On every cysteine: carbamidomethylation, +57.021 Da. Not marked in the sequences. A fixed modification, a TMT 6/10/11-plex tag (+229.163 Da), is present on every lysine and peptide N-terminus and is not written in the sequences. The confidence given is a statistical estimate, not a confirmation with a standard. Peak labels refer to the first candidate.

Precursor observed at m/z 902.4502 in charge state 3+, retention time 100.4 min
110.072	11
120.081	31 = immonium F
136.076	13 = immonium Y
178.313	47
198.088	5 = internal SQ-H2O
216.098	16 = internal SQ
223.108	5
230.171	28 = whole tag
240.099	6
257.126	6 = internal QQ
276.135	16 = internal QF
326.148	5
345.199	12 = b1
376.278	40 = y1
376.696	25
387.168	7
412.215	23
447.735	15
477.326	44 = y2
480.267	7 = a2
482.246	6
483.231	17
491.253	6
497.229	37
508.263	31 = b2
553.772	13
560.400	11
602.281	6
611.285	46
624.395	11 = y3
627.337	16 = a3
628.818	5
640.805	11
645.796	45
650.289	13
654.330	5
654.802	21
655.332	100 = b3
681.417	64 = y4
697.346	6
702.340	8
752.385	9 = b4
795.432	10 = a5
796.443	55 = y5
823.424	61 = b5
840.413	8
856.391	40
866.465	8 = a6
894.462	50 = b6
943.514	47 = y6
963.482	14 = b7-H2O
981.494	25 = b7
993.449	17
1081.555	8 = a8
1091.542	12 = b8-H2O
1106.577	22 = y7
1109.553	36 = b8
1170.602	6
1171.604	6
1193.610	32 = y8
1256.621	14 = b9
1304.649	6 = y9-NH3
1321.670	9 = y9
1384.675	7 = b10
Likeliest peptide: DYFPAASQFQQSYFN[Deamidated]GFTK (confident)
Modified residues: deamidation on N15
Backbone bonds with an ion: 18 of 18
Stretches of unproven order: none

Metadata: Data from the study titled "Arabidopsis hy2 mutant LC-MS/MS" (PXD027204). Sample species: Arabidopsis thaliana. Proteolysis: trypsin. Fragmentation: HCD; instrument: Orbitrap Fusion Lumos.